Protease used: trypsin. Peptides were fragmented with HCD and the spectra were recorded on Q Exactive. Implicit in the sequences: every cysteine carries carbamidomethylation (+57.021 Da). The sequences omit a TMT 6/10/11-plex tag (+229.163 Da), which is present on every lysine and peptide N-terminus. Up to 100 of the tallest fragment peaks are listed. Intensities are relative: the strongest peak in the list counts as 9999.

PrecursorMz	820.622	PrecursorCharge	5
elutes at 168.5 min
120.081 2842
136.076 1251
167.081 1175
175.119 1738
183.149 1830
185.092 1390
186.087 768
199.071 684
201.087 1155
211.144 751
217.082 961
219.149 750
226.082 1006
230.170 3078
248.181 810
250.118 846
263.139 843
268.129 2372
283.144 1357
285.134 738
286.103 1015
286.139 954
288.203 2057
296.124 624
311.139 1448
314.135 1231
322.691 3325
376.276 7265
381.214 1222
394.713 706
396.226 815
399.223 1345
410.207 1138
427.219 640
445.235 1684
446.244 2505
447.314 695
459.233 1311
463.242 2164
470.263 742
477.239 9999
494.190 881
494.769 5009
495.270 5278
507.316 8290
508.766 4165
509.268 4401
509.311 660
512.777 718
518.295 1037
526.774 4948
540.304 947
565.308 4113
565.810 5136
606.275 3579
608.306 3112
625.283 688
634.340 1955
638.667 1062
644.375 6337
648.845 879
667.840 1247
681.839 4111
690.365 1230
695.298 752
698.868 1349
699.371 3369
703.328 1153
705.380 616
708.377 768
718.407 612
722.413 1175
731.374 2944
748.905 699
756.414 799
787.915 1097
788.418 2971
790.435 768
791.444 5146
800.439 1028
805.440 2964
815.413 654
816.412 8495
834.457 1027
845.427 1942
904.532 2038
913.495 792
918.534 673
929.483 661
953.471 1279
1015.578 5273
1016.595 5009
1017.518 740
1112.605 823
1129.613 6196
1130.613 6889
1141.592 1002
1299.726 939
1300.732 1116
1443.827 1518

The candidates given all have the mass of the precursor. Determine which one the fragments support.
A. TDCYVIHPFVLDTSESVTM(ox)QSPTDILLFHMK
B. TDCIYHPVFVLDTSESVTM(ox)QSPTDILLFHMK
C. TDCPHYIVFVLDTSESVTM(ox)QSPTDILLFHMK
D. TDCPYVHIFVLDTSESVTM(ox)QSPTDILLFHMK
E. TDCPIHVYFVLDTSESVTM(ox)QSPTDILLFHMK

Answer: E

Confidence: 99%
Explained peaks: 120.081 = imm. F, 136.076 = imm. Y, 167.081 = internal SP-H2O, 183.149 = internal PI-CO, 185.092 = internal SP, 199.071 = internal DT-H2O, 211.144 = internal PI, 217.082 = internal DT, 230.170 = tag ion, 263.139 = internal VY, 268.129 = internal SPT-H2O, 283.144 = internal YF-CO, 285.134 = internal FH, 286.139 = internal SPT, 296.124 = internal PTD-H2O, 311.139 = internal YF, 314.135 = internal PTD, 322.691 = y3²⁺, 376.276 = y1, 396.226 = y4²⁺, 410.207 = internal VYF, 427.219 = internal PTDI, 446.244 = b2, 477.239 = b6²⁺, 507.316 = y2, 509.311 = y6²⁺, 526.774 = b7²⁺, 540.304 = internal PTDIL, 606.275 = b3, 608.306 = b8²⁺, 644.375 = y3, 681.839 = b9²⁺, 703.328 = b4, 722.413 = y10²⁺, 731.374 = b10²⁺, 787.915 = b11²⁺, 788.418 = a5, 791.444 = y4, 816.412 = b5, 845.427 = b12²⁺, 904.532 = y5, 953.471 = b6, 1443.827 = y10
Likely also present: AFADAM(ox)EVIPSTLAENAGLNPISTVTELR [z=4] - 175.119 = y1, 288.203 = y2, 518.295 = y4, 634.340 = b4, 705.380 = b5, 718.407 = y6, 805.440 = y7, 1015.578 = y9, 1299.726 = y12